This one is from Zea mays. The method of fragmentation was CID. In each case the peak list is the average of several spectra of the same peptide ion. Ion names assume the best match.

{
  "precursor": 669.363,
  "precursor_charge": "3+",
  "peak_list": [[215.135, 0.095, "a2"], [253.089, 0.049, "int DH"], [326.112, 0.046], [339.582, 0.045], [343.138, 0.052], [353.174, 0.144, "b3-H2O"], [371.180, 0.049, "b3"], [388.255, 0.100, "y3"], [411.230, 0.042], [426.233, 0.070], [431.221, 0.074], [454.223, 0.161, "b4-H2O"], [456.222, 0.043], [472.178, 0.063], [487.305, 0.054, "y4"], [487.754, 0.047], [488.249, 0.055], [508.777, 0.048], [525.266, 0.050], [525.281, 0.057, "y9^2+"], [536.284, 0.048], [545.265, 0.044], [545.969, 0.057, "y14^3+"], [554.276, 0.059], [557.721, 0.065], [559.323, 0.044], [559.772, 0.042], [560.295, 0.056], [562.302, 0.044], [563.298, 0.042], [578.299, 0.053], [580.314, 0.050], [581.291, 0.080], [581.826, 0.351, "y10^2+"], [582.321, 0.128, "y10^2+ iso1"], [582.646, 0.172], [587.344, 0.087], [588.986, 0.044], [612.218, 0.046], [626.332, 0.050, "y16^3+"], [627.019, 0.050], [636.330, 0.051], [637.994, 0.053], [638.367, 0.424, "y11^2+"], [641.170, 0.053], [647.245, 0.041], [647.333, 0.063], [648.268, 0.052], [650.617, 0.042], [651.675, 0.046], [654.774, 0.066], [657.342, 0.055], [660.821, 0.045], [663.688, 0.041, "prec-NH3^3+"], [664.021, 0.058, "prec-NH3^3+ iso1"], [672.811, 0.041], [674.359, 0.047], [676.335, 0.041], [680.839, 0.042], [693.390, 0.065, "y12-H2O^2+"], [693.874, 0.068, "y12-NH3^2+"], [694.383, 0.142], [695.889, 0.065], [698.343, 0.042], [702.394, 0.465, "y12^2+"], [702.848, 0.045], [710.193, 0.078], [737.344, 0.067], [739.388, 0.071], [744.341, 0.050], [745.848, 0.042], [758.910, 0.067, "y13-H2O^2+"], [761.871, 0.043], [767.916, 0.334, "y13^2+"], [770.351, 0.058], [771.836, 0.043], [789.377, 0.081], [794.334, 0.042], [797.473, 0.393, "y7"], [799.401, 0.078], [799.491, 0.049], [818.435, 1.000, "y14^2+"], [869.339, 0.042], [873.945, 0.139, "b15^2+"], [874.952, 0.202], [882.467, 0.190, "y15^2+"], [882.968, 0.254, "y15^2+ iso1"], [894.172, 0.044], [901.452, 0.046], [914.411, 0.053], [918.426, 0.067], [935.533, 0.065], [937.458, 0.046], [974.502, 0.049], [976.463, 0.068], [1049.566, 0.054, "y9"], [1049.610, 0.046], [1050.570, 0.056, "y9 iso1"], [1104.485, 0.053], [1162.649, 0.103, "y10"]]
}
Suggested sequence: ELQTMQLLDHPNVVQLK (99%)
Modified residues: none
Residues the ladder does not order: D9-H10, P11-V13, L16-K17